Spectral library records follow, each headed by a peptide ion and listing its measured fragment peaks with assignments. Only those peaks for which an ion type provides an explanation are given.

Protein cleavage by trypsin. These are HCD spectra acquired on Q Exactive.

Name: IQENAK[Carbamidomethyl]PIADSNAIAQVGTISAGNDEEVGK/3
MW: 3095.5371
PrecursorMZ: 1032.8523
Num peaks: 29
242.149 8 b(2)
303.201 10 y(3)
556.271 11 b(5)
561.286 7 y(5)
669.833 11 b(12)²⁺
696.840 12 b(13)-NH3²⁺
705.352 53 b(13)²⁺
741.383 20 b(6)
761.894 14 b(14)²⁺
797.412 12 b(15)²⁺
847.374 41 y(8)
861.443 19 b(16)²⁺
910.975 20 b(17)²⁺
918.412 30 y(9)
951.524 9 b(8)
980.997 8 b(19)-H2O²⁺
981.503 16 b(19)-NH3²⁺
1005.443 92 y(10)
1118.528 24 y(11)
1219.575 21 y(12)
1258.583 12 y(13)-H2O
1276.596 100 y(13)
1375.665 26 y(14)
1409.698 15 b(13)
1486.696 9 y(15)-NH3
1503.726 11 y(15)
1522.778 22 b(14)
1574.756 19 y(16)
1593.818 14 b(15)
Probability: 0.90